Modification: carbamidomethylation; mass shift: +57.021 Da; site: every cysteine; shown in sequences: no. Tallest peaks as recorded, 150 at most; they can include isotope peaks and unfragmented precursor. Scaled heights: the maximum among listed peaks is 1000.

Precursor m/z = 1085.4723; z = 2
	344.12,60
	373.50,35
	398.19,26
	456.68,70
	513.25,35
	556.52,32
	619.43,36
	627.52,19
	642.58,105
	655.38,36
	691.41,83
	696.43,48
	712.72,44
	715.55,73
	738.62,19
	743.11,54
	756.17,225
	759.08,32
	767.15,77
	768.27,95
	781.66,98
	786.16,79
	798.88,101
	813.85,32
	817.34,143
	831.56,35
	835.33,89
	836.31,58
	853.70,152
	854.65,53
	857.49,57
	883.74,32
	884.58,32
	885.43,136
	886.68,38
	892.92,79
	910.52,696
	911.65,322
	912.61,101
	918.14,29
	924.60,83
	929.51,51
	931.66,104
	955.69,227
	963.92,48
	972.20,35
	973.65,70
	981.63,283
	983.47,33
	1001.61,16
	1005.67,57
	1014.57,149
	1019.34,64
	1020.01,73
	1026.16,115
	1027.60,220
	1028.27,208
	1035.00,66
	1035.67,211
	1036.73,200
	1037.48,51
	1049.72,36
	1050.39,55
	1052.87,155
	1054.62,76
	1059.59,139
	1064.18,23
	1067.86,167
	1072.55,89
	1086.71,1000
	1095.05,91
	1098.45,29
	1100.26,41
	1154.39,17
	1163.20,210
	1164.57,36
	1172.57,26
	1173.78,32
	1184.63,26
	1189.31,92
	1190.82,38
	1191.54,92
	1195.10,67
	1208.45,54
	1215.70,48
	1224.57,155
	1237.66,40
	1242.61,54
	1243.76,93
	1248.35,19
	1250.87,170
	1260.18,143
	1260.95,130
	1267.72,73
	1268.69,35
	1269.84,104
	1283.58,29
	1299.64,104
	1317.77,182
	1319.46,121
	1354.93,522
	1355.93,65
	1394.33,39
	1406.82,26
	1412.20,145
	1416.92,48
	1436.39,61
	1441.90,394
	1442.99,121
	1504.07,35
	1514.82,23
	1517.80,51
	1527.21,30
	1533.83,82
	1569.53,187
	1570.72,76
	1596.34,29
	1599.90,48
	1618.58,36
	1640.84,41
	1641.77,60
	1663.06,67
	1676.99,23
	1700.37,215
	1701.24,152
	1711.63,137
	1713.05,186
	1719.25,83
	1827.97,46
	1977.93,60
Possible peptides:
1. NQTDAAGASSSQAAGPTTT[Phospho]PTR: 0.60
2. NQTDAAGASSSQAAGPTTTPT[Phospho]R: 0.25
3. NQTDAAGASSSQAAGPTT[Phospho]TPTR: 0.10
Too few site-determining ions to place the modification firmly.
Source protein: Histone H3-like centromeric protein CENH3 (CENH3, Q8RVQ9)
Protein's organism: Arabidopsis thaliana
Neutral mass: 2168.930 Da
Annotation for the first candidate: 344.12 b(3), 373.50 y(3), 513.25 b(5)-NH3, 655.38 y(5), 738.62 y(6)-H2O, 756.17 y(6), 853.70 y(7), 854.65 y(7) iso1, 883.74 y(9)-H3PO4, 885.43 b(10)-H2O, 910.52 y(8), 911.65 y(8) iso1, 955.69 y(20)-H2O++, 973.65 b(11)-NH3, 981.63 y(9), 1035.67 y(10)-NH3, 1052.87 y(10), 1172.57 b(13)-NH3, 1242.61 b(14)-H2O, 1243.76 b(14)-NH3, 1267.72 y(12), 1268.69 y(12) iso1, 1299.64 b(15)-H2O, 1317.77 b(15), 1354.93 y(13), 1355.93 y(13) iso1, 1441.90 y(14), 1442.99 y(14) iso1, 1599.90 b(18)-NH3, 1640.84 y(17), 1977.93 b(21)-H2O

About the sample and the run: Species sampled: Arabidopsis thaliana. The study identifies Arabidopsis proteins whose phosphorylation changes quickly after hyperosmotic stress (5 min of 0.3 M mannitol). Discovery runs used reciprocal 15N metabolic labeling, each run mixing a treated and a control sample. SCX fractions of the soluble fraction were TiO2-enriched and analysed on an LTQ Orbitrap; targeted SRM validation was done separately. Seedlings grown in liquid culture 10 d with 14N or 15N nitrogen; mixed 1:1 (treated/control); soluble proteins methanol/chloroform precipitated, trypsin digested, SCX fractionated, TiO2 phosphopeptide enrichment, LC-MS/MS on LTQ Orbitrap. Experimental condition: strain: Columbia-0; genotype: wild type; time: 10 d growth, 5 min treatment; medium: modified Murashige and Skoog liquid medium with 1% sucrose; extract: soluble fraction, phosphopeptides enriched by TiO2; fraction: SCX fraction 5. Acquired on LTQ Orbitrap. Fragment m/z values are accurate only to about 0.5.